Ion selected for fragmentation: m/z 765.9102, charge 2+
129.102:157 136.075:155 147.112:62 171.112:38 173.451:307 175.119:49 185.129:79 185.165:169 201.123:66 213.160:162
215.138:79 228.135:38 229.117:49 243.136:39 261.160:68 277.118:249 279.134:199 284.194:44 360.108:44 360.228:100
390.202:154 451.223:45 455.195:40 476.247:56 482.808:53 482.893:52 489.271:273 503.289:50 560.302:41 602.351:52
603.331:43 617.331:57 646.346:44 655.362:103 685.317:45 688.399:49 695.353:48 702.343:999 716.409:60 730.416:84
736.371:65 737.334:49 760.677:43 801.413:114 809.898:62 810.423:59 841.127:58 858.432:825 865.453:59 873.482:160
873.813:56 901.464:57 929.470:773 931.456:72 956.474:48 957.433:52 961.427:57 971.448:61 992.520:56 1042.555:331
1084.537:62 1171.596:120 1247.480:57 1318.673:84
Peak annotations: y1 = 175.119 | y4 = 476.247 | y6 = 702.343 | y7 = 801.413 | y8 = 858.432 | y9 = 929.470 | y10 = 1042.555 | y11 = 1171.596 | y12 = 1318.673 | b2 = 213.160 | b3 = 360.228 | b4 = 489.271 | b5 = 602.351 | b7 = 730.416 | y6-NH3 = 685.317 | a2 = 185.165 | IA internal = 185.129 | EI-CO internal = 215.138 | AGV internal = 228.135 | EI internal = 243.136 | LF internal = 261.160 | FE internal = 277.118 | LFE internal = 390.202 | LFEI internal = 503.289
Best candidate: VLFEIAGVPEETAR - confident
Modified residues: none
Elemental formula: C69H111N17O22
Monoisotopic mass: 1529.8090 Da
Mass error: -2.0 ppm
Intensity explained: 63%
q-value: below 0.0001
Order not fixed by the main ion series: V1-L2, P9-E10, E11-A13

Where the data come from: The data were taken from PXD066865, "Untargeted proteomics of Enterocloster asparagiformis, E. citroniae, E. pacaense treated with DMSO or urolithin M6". Protease: trypsin. The peptides were measured on Orbitrap Fusion.